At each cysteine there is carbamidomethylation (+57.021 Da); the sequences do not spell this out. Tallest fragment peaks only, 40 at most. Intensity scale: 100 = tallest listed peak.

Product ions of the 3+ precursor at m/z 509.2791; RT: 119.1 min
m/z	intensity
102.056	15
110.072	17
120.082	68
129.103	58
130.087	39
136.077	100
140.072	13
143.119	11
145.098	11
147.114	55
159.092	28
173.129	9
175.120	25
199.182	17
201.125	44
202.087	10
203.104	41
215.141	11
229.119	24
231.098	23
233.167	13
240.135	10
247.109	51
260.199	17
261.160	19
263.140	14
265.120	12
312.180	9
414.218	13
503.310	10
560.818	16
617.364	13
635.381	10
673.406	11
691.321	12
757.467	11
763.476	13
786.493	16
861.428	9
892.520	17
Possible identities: {"EYLDIEKDLFIK": 0.99}
Monoisotopic mass: 1524.8076 Da; Precursor error: +5.2 ppm; Cleavages seen: 8 of 11; Protein: COX assembly mitochondrial protein (CAALFM_C201720CA, Q5ALU3); Residues: 90-101; Neutral mass: 1524.815 Da; Residues whose order the peaks leave open: E1-Y2, D8-F10
Explained peaks: [(147.114, "y1"), (260.199, "y2"), (635.381, "y5"), (763.476, "y6"), (892.520, "y7"), (503.310, "y8++"), (560.818, "y9++"), (617.364, "y10++"), (129.103, "y1-H2O"), (130.087, "y1-NH3"), (102.056, "a1"), (265.120, "a2"), (201.125, "int. LD-CO"), (229.119, "int. LD"), (233.167, "int. LF-CO"), (261.160, "int. LF"), (120.082, "imm. F"), (136.077, "imm. Y")]

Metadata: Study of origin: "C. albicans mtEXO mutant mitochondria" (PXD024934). The sample derives from Candida albicans. The sample: material: isolated mitochondria; extract: FASP trypsin digest. Peptides were generated by digestion with trypsin. Spectra were recorded on LTQ Orbitrap Elite using HCD fragmentation.